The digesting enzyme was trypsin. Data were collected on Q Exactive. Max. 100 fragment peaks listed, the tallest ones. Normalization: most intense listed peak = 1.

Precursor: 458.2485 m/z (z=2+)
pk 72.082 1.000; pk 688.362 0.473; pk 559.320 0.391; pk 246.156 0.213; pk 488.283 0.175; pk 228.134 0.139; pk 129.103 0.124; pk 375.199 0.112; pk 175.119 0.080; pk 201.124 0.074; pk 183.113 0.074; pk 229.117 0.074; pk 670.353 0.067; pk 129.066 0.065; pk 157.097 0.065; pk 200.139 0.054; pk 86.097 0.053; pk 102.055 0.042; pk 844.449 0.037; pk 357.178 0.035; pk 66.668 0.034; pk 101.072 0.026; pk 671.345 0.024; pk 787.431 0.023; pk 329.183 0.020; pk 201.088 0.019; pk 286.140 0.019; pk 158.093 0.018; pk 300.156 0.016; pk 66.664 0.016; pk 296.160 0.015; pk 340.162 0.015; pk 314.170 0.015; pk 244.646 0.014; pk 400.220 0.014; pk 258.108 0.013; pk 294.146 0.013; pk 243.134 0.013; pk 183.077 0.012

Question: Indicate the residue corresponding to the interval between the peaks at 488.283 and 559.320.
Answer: The gap amounts to 71.037; the matching residue is alanine (A) at residue mass 71.037.

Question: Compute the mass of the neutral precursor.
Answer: M = (m/z − 1.00728) × 2 = 914.482 Da.

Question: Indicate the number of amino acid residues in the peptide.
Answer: Number of residues: 9.

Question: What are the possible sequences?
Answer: AGVEALEAR - almost certain, 99%

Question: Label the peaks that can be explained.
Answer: y1 = 175.119, y2 = 246.156, y3 = 375.199, y4 = 488.283, y4++ = 244.646, y5 = 559.320, y6 = 688.362, y7 = 787.431, y8 = 844.449, b2 = 129.066, b3 = 228.134, b4 = 357.178, y1-NH3 = 158.093, a2 = 101.072, a3 = 200.139, a4 = 329.183, GV-CO internal = 129.103, GV internal = 157.097, EA-H2O internal = 183.077, EA internal = 201.088, VE-CO internal = 201.124, VE internal = 229.117, LE internal = 243.134, GVE internal = 286.140, EAL-H2O internal = 296.160, VEA internal = 300.156, EAL internal = 314.170, imm V = 72.082, imm L/I = 86.097, imm E = 102.055

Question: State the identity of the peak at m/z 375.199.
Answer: Assignment for m/z 375.199: y3, i.e. the last 3 residues (EAR), charge 1+.

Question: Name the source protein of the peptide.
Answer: Large ribosomal subunit protein uL4 (rplD, A1B028), residues 196 to 204.